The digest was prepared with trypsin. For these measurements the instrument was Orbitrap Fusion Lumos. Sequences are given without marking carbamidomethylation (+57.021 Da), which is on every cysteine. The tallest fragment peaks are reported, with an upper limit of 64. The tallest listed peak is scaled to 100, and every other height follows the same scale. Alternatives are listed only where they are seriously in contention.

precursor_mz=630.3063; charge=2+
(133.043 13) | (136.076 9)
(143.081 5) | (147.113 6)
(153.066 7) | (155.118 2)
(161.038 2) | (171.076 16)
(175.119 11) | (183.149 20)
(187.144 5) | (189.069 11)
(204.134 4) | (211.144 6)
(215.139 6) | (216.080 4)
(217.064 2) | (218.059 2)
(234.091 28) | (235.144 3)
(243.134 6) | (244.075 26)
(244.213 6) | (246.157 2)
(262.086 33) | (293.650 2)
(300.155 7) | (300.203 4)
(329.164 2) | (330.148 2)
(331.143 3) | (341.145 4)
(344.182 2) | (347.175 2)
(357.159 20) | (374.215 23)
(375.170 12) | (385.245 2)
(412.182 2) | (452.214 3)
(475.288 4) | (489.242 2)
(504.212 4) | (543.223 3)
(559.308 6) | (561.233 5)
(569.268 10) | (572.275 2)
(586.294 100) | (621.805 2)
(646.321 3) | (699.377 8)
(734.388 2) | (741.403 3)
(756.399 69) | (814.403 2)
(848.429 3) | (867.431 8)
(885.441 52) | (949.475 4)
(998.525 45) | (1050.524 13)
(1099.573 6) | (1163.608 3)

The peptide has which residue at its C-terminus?
Arginine, written R.

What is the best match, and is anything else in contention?
CTLEGIPDQAR
Probability correct: 99%

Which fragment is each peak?
175.119 -> y1, 246.157 -> y2, 374.215 -> y3, 489.242 -> y4, 586.294 -> y5, 293.650 -> y5++, 699.377 -> y6, 756.399 -> y7, 885.441 -> y8, 998.525 -> y9, 1099.573 -> y10, 262.086 -> b2, 375.170 -> b3, 504.212 -> b4, 561.233 -> b5, 569.268 -> y5-NH3, 867.431 -> y8-H2O, 244.075 -> b2-H2O, 357.159 -> b3-H2O, 543.223 -> b5-H2O, 133.043 -> a1, 234.091 -> a2, 347.175 -> a3, 183.149 -> int. IP-CO, 187.144 -> int. TL-CO, 211.144 -> int. IP, 215.139 -> int. TL, 243.134 -> int. LE, 300.155 -> int. LEG, 341.145 -> int. PDQ, 344.182 -> int. TLE, 412.182 -> int. PDQA

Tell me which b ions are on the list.
b2, b3, b4 and b5.

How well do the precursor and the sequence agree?
Calculated m/z 630.3061 implies an error of +0.4 ppm.